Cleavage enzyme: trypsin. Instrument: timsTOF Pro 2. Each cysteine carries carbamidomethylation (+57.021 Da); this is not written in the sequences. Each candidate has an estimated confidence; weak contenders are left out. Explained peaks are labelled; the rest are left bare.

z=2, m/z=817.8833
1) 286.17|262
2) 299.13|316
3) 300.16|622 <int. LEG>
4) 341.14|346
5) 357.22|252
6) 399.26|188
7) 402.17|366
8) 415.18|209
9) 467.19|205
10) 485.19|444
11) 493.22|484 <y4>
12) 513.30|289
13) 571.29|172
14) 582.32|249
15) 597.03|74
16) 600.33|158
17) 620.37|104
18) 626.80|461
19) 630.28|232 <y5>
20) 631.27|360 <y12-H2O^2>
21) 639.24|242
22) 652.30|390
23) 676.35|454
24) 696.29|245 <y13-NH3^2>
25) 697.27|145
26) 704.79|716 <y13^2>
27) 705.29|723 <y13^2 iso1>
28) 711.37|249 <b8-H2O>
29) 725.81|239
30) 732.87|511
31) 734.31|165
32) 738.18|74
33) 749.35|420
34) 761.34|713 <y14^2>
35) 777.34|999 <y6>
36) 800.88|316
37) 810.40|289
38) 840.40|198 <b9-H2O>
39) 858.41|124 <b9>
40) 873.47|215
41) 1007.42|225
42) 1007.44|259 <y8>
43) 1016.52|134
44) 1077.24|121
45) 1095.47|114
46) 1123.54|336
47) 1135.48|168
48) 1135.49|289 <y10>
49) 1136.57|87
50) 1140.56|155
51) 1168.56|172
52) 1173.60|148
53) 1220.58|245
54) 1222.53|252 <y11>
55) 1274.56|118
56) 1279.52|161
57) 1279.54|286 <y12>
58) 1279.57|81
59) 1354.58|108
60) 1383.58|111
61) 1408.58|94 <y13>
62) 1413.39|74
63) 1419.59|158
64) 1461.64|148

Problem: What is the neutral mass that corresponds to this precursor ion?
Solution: Computed: 1633.752 Da. Method: (m/z − 1.00728) × 2.

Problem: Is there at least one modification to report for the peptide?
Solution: No, none to report.

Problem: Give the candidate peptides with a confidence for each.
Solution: ILEGSGATEFHCSAR
Reliability: 99%

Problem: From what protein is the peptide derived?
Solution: Copper homeostasis protein cutC homolog (Cutc, Q9D8X1), residues 211 to 225.

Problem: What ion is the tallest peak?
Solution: At m/z 777.34: y6, corresponding to the last 6 residues (FHCSAR), charge 1+.